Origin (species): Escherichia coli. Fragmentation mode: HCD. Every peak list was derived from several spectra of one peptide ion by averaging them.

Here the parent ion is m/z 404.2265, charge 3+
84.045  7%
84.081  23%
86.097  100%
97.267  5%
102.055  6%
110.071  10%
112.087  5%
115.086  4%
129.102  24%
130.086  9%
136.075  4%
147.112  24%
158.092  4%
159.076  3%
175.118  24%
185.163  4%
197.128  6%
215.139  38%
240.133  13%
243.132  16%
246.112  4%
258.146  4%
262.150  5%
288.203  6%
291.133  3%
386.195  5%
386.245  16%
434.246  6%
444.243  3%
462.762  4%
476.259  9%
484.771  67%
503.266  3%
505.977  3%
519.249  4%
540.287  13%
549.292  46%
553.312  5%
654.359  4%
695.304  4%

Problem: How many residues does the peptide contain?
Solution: Residue count: 10.

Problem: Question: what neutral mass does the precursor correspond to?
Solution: Evaluating 3 × (m/z − 1.00728) gives 1209.658 Da.

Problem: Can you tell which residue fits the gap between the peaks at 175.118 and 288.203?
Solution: Taking the difference yields 113.085, in agreement with leucine or isoleucine (L/I), residue mass 113.084.

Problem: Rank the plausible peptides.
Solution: LETGRTHQIR, 99%

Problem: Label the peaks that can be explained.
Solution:
mz,ion
84.045,immonium E-H2O
86.097,immonium L/I
102.055,immonium E
110.071,immonium H
112.087,immonium R-NH3
158.092,y1-NH3
159.076,internal TG
175.118,y1
215.139,a2
243.132,b2
288.203,y2
434.246,y7++
476.259,y8-NH3++
484.771,y8++
549.292,y9++
553.312,y4
654.359,y5